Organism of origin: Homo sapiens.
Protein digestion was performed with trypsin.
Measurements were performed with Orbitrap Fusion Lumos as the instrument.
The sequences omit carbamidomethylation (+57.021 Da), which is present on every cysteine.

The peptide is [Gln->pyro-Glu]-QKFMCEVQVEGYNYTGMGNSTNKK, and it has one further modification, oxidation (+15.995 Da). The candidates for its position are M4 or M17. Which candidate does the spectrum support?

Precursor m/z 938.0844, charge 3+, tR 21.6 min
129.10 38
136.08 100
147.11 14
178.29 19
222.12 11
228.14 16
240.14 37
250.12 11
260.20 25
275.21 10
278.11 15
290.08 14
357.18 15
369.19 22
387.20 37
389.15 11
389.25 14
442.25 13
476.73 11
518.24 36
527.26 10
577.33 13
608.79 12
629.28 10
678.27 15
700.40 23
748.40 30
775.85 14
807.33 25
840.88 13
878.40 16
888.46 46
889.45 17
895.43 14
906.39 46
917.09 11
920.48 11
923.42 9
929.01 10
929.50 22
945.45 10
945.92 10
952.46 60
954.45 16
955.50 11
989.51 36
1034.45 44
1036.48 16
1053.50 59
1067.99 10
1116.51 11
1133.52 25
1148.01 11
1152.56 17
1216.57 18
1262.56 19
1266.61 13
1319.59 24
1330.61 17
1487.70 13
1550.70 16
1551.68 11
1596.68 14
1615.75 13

The site turns out to be M17: [Gln->pyro-Glu]-QKFMCEVQVEGYNYTGM[Oxidation]GNSTNKK. Modification at M17 explains b7 at 906.39, y9 at 952.46 and y10 at 1053.50; modification at M4 does not.

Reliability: almost certain
Matched peaks: [(136.08, "Y immonium"), (952.46, "y9"), (1053.50, "y10"), (906.39, "b7"), (888.46, "y9-CH4SO"), (1034.45, "b8"), (129.10, "y1-H2O"), (240.14, "b2"), (387.20, "b3"), (989.51, "y10-CH4SO"), (518.24, "b4"), (748.40, "y7"), (1133.52, "b9"), (1319.59, "b11"), (369.19, "b3-H2O"), (1262.56, "b10"), (1216.57, "y11"), (1152.56, "y11-CH4SO"), (1330.61, "y12"), (228.14, "int. VQ"), (878.40, "y8-NH3"), (1036.48, "y10-NH3"), (1550.70, "y14"), (278.11, "int. YN"), (678.27, "b5"), (357.18, "int. EVQ"), (290.08, "int. CE"), (389.25, "y3"), (1596.68, "b13"), (147.11, "y1"), (775.85, "y14²⁺"), (895.43, "y8"), (577.33, "y5"), (1266.61, "y12-CH4SO"), (608.79, "y11²⁺"), (389.15, "int. CEV"), (1148.01, "y20²⁺"), (222.12, "b2-H2O"), (250.12, "int. YN-CO"), (476.73, "y9²⁺"), (275.21, "y2"), (527.26, "y10²⁺"), (1067.99, "y19²⁺")]